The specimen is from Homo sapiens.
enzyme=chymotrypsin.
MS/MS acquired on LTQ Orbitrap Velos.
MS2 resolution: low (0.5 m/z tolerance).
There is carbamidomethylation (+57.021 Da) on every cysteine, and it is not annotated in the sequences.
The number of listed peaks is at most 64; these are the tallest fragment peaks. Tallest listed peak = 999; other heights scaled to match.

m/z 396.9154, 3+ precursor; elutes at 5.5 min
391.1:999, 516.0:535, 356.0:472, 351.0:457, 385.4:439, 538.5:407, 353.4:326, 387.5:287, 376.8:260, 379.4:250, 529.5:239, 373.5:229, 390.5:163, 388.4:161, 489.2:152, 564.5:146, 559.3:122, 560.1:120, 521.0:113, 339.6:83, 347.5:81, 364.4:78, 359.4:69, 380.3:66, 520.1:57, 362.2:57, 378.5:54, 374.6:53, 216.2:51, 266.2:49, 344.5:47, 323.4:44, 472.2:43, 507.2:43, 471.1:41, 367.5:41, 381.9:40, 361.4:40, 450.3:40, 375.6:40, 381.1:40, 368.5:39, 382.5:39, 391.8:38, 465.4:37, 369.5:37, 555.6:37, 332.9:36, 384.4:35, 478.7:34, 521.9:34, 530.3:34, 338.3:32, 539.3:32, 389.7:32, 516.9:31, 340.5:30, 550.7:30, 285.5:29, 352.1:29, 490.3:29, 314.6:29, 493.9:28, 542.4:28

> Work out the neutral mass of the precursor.
1187.724 Da, found by subtracting 1.00728 from the m/z and multiplying the difference by 3.

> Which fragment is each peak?
- 351.0: y6 2+
- 353.4: b10 3+
- 373.5: y10 3+
- 391.1: precursor-H2O 3+
- 489.2: b5
- 490.3: b5 iso1
- 516.0: y9 2+
- 529.5: b10 2+
- 559.3: y10 2+
- 560.1: b6

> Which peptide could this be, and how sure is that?
ASSKDAIKKKL
How sure: very high

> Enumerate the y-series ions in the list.
y6, y9 and y10.